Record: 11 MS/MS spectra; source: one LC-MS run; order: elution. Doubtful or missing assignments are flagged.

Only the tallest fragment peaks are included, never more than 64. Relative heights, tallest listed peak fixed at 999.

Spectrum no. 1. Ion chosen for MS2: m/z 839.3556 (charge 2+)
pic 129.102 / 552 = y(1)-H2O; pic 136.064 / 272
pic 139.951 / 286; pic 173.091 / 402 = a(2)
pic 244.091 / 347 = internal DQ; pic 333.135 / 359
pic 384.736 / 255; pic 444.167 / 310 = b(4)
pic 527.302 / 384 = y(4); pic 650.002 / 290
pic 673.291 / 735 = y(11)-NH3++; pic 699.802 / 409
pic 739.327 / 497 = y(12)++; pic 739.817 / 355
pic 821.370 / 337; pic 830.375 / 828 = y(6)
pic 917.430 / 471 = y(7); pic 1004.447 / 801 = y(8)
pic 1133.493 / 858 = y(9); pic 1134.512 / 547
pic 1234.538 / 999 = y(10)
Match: AEDQTESSC[+71.0371]ESHRK
Certainty: 90%

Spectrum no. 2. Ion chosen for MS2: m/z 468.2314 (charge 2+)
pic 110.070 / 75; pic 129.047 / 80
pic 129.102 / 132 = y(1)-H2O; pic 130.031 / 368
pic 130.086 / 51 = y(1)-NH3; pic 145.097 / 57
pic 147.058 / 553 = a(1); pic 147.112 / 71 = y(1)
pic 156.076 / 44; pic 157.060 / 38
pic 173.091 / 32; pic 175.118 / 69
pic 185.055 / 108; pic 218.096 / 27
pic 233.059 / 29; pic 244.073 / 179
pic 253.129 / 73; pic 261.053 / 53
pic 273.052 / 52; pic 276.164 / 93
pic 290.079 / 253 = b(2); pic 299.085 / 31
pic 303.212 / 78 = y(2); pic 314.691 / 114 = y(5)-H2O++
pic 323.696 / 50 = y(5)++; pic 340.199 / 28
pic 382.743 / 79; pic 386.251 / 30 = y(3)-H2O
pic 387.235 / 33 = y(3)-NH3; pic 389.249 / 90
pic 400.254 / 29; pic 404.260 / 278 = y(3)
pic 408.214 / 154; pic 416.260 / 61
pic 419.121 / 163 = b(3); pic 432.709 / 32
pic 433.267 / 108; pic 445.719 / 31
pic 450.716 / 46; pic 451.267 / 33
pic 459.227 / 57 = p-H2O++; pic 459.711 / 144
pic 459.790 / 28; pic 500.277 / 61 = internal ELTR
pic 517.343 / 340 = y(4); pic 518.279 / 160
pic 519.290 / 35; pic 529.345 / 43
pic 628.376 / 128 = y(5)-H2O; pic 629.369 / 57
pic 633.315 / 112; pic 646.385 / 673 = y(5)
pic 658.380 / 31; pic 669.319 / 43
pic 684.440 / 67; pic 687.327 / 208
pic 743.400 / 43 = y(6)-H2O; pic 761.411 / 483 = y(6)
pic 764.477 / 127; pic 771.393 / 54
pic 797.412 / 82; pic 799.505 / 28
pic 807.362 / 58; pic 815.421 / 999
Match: C[+71.0371]DELTRK
Certainty: 90%

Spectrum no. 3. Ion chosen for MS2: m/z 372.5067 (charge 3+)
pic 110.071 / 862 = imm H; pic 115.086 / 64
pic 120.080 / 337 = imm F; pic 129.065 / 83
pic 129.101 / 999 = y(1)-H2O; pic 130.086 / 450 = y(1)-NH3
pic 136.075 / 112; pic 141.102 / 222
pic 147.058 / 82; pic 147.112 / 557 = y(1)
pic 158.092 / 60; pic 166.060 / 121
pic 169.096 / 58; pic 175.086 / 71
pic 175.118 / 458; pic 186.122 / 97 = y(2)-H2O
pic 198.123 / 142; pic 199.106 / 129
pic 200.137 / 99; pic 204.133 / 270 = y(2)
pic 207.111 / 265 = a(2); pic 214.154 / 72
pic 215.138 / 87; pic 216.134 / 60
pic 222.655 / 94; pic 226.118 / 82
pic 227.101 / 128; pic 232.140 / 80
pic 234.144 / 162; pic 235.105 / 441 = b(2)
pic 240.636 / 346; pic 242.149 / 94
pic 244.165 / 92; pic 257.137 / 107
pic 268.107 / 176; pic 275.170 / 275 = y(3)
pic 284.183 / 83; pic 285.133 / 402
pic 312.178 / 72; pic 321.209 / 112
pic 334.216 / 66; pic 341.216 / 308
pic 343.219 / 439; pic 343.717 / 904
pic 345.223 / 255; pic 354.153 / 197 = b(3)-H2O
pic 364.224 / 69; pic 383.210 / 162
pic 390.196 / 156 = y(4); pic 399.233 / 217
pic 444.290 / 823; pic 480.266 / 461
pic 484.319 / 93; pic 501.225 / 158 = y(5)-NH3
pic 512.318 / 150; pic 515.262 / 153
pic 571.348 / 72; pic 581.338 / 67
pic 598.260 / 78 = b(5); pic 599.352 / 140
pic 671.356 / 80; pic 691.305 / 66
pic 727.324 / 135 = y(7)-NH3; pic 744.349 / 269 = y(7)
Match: SFHPEQDAGK
Certainty: 99%
Modified residues: none
Explained intensity: 40%
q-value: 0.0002

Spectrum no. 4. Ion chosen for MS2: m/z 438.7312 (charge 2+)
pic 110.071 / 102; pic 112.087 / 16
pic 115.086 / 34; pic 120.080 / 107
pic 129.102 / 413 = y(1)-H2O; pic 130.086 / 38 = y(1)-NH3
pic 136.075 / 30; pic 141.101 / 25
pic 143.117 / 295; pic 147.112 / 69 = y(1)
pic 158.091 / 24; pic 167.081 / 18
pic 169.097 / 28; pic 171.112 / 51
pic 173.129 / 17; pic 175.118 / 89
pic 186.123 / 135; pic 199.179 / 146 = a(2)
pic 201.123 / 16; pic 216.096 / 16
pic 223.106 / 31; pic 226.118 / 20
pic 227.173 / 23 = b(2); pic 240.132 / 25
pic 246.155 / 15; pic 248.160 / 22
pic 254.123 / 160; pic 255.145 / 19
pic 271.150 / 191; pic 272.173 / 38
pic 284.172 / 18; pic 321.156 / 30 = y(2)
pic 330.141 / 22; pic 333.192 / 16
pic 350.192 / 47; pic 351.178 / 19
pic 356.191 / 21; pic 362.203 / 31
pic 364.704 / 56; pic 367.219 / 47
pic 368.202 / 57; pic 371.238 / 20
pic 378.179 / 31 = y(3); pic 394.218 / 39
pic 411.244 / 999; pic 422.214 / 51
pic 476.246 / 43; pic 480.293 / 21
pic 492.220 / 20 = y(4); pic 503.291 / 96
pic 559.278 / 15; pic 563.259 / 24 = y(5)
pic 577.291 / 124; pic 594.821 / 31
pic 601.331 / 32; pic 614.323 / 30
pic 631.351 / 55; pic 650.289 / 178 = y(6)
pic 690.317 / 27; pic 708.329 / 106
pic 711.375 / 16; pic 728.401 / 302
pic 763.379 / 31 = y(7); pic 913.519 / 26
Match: IISANGC[+71.0371]K
Certainty: 90%

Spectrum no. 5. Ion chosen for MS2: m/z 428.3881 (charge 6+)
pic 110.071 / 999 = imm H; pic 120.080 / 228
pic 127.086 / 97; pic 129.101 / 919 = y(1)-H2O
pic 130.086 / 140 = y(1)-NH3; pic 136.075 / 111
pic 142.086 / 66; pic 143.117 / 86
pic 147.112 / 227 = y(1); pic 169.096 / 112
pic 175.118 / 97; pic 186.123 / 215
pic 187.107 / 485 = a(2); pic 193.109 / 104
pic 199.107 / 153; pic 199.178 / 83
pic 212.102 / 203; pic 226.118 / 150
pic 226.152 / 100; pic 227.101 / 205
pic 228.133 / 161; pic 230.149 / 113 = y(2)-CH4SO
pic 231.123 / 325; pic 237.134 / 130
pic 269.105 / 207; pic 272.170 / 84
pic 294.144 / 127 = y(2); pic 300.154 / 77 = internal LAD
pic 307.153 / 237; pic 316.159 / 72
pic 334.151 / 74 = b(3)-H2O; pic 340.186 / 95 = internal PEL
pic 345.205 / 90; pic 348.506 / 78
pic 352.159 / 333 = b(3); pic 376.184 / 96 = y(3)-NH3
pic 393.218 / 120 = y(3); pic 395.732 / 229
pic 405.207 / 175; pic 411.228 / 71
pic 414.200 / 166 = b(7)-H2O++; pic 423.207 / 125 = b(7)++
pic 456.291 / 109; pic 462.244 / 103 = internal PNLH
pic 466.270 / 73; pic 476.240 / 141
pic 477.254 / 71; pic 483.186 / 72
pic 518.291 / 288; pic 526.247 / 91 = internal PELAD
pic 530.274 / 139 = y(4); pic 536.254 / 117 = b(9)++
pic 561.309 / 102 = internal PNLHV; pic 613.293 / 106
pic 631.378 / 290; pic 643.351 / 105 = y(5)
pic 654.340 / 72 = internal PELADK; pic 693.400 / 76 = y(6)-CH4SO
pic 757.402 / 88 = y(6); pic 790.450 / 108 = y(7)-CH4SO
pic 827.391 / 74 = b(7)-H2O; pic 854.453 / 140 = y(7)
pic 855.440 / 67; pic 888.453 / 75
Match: DVHMPKHPELADKNVPNLHVM(ox)K
Certainty: 90%
Modified residues: oxidation on M21
Explained intensity: 51%
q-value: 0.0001

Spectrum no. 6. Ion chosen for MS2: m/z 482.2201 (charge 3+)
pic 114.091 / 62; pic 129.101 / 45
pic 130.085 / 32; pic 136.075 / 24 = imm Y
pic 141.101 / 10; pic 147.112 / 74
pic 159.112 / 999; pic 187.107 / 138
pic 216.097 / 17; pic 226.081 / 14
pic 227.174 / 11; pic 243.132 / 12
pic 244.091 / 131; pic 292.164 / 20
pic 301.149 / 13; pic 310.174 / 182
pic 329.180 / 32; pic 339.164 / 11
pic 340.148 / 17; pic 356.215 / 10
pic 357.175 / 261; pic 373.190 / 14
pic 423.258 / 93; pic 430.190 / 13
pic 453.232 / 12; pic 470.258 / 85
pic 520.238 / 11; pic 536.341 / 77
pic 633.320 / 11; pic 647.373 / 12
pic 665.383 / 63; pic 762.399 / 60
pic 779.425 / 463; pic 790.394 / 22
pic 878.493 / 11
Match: GNEFEDYC[+71.0371]LKR
Certainty: 60%

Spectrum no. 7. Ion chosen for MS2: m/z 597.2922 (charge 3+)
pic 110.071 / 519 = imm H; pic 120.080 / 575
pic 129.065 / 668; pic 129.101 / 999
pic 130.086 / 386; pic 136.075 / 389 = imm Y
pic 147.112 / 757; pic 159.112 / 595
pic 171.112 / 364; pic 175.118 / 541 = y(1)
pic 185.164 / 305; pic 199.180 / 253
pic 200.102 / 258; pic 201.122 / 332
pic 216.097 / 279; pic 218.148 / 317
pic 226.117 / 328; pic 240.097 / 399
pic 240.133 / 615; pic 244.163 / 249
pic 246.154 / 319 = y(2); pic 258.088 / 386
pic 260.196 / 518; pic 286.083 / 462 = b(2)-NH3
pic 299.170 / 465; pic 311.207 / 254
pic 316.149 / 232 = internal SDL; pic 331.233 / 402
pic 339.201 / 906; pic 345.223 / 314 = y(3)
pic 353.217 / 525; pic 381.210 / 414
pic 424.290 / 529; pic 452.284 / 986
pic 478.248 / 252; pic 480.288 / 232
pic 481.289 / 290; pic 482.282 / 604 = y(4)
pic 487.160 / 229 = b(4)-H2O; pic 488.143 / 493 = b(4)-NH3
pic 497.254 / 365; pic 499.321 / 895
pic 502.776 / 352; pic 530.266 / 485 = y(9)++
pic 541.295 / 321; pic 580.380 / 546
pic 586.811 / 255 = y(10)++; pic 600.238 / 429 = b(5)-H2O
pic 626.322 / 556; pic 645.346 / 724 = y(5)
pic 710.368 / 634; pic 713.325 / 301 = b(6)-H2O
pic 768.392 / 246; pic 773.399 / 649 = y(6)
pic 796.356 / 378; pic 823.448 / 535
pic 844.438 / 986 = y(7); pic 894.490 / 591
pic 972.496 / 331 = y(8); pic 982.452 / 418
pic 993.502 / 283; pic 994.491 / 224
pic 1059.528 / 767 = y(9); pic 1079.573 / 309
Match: QC[+71.0371]SDLLSQAQYHVAR
Certainty: 90%
Another precursor seems to contribute: LGQALTEVYAK, charge 2, m/z 596.83; its peaks: 147.112 (y(1)) | 171.112 (b(2)) | 218.148 (y(2)) | 299.170 (b(3)) | 381.210 (y(3)) | 710.368 (y(6)) | 823.448 (y(7)) | 894.490 (y(8)) | 1079.573 (y(10))

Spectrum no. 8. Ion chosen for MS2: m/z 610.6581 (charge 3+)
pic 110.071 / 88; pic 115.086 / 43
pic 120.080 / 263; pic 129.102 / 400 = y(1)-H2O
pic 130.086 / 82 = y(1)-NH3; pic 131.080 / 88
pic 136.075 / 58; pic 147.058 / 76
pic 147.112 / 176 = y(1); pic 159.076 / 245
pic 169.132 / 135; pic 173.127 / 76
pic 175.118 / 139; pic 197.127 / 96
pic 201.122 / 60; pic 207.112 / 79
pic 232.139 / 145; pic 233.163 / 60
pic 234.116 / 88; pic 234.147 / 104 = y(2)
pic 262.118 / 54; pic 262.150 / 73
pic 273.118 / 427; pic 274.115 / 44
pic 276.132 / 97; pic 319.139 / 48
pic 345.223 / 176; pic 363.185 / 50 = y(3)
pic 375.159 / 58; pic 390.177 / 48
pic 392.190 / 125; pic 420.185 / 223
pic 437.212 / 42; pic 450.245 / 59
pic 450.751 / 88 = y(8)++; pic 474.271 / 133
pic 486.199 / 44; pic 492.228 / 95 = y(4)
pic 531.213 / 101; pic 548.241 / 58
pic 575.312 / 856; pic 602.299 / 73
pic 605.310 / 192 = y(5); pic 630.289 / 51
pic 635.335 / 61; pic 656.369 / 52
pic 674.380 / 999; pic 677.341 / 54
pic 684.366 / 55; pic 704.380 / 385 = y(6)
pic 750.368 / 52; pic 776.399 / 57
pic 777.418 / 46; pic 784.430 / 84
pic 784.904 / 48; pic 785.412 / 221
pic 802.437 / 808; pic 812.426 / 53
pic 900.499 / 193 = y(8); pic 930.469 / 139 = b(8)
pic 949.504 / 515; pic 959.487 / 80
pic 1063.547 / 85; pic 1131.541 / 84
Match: IKELASC[+71.0371]NPVVLEESK
Certainty: 90%
Another precursor seems to contribute: TGNFQVTELGR, charge 2, m/z 611.31; its peaks: 159.076 (b(2)) | 175.118 (y(1)) | 232.139 (y(2)) | 273.118 (b(3)) | 345.223 (y(3)) | 420.185 (b(4)) | 548.241 (b(5)) | 575.312 (y(5)) | 674.380 (y(6)) | 802.437 (y(7)) | 949.504 (y(8)) | 1063.547 (y(9))

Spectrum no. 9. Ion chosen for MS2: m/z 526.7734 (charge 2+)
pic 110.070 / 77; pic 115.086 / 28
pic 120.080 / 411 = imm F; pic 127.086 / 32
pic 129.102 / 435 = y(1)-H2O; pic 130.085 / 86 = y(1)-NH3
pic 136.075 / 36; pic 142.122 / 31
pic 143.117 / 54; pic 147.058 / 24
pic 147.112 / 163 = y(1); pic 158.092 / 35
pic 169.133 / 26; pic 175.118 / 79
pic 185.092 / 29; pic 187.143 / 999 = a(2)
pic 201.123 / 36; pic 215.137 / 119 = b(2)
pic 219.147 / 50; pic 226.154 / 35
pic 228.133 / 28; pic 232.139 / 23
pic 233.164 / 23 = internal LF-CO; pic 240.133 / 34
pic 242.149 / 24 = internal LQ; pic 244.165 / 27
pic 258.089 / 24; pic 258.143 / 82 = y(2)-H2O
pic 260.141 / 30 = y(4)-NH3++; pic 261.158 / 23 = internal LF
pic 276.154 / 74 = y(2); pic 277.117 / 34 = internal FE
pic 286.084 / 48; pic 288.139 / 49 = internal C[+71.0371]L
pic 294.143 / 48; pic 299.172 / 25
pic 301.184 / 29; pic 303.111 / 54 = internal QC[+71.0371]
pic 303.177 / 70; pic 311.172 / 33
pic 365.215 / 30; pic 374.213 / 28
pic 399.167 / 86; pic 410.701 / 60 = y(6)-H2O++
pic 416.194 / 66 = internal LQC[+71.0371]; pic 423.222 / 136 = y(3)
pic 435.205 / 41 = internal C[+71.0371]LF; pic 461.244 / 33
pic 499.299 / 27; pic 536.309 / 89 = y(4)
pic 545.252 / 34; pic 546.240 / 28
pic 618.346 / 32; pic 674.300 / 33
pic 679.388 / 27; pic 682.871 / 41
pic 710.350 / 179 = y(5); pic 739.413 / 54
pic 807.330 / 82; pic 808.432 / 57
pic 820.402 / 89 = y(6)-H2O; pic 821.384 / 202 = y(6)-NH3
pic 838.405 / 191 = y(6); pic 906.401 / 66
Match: TLQC[+71.0371]LFEK
Certainty: 90%

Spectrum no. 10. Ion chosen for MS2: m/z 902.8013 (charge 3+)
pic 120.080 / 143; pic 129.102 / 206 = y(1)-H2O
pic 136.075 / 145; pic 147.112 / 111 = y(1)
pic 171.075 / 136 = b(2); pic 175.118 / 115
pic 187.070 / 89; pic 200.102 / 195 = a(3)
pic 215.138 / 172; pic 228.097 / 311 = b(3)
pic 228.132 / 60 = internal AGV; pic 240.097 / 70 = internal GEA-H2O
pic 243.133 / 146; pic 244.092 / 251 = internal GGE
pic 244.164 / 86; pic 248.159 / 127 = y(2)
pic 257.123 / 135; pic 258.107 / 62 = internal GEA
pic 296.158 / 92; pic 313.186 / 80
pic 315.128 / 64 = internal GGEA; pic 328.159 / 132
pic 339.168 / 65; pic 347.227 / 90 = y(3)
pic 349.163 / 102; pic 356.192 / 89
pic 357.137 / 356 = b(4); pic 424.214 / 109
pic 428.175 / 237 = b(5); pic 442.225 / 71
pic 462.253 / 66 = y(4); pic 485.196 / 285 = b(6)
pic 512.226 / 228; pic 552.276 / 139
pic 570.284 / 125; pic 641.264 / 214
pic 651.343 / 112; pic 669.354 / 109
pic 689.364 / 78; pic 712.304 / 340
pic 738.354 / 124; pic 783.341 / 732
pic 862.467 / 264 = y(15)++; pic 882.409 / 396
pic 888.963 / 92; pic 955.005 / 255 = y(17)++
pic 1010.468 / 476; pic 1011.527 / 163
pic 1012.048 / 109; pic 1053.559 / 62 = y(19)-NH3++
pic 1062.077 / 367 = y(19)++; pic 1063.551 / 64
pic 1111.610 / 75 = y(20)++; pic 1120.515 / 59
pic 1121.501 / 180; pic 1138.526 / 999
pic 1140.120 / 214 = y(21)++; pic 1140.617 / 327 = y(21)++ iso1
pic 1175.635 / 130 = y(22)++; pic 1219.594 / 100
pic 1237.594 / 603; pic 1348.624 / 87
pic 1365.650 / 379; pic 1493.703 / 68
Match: (ac)-AGGEAGVTLGQPHLSRQDLTTLDVTK
Certainty: 90%
Modified residues: acetylation on the N-terminus
Explained intensity: 36%
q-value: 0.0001

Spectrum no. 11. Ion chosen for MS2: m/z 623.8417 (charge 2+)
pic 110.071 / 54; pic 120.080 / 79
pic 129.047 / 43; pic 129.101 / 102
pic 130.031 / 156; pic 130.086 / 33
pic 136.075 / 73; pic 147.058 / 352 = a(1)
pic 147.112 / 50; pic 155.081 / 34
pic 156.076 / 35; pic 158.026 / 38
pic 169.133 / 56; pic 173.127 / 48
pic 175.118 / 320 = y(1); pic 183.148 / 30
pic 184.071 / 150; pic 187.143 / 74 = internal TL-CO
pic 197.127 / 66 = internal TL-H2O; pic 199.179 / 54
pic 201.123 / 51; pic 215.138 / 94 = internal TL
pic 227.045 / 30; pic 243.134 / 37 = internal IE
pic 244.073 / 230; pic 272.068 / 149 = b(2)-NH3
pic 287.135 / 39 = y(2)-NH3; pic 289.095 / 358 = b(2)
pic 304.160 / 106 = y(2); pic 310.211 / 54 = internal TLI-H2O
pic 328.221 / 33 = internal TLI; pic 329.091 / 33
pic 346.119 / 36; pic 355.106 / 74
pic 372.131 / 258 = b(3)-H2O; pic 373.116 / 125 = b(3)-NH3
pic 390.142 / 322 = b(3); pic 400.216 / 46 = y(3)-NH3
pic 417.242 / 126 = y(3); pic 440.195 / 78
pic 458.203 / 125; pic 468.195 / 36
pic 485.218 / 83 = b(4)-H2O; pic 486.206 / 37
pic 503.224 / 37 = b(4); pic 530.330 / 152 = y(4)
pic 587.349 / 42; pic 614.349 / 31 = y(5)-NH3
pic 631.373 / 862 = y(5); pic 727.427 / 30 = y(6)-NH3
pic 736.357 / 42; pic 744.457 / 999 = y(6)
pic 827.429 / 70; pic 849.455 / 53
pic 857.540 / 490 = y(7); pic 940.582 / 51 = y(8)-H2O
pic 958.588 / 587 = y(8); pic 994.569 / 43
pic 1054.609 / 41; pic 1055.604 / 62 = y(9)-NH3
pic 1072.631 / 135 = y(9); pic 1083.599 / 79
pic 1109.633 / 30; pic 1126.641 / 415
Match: C[+71.0371]NTLITLIER
Certainty: 90%

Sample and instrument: Species sampled: Homo sapiens. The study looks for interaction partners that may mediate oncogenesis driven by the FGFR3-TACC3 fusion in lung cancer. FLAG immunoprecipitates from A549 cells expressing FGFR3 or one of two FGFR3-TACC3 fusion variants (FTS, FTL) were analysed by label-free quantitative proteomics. Conditions of this sample: strain: A549; material: cell lysate immunoprecipitate; extract: anti-FLAG immunoprecipitation. Protein digestion was performed with trypsin. Mass spectrometer: Orbitrap Exploris 480. Fragmentation method: HCD.